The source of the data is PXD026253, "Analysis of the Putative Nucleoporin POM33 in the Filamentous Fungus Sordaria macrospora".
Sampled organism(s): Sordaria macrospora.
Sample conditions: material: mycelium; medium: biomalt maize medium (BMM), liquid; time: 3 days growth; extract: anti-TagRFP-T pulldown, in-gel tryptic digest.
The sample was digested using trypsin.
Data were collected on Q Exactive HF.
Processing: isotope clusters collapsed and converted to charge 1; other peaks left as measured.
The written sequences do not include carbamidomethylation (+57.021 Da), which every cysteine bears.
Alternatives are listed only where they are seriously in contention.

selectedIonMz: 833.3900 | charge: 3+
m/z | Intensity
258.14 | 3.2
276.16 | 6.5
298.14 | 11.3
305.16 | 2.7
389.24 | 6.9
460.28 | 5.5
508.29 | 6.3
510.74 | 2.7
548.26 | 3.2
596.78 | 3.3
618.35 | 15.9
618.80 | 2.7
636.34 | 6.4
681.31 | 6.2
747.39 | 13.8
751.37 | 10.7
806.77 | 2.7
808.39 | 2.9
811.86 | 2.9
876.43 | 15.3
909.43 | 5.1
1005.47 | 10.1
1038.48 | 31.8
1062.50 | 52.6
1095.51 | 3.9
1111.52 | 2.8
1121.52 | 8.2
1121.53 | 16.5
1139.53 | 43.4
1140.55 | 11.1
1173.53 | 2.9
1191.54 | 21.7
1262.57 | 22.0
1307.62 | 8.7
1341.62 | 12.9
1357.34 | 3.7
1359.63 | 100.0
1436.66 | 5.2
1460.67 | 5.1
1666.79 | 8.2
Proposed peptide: LKEHGAN[+0.9840]GTETPAEGEEEGTALEK
How sure: 0.95
Precursor mass error: +1.0 ppm; Share of listed intensity explained: 87%; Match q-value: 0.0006; From protein: dynamin GTPase (SMACR_08468, A0A8S8ZH50)
Marked peaks: y13 1359.63, y10 1062.50, b11 1139.53, b10 1038.48, y12 1262.57, y11 1191.54, y6 618.35, y8 876.43, y7 747.39, y13-18 1341.62, PAE internal 298.14, b7 751.37, y9 1005.47, b13 1307.62, b11-18 1121.52, y3 389.24, y2 276.16, b6 636.34, b4 508.29, y4 460.28, b14 1436.66, y14 1460.67, b9 909.43, y2-18 258.14, y11-18 1173.53, b16^2 811.86, b8 808.39, b12^2 618.80, b10-18^2 510.74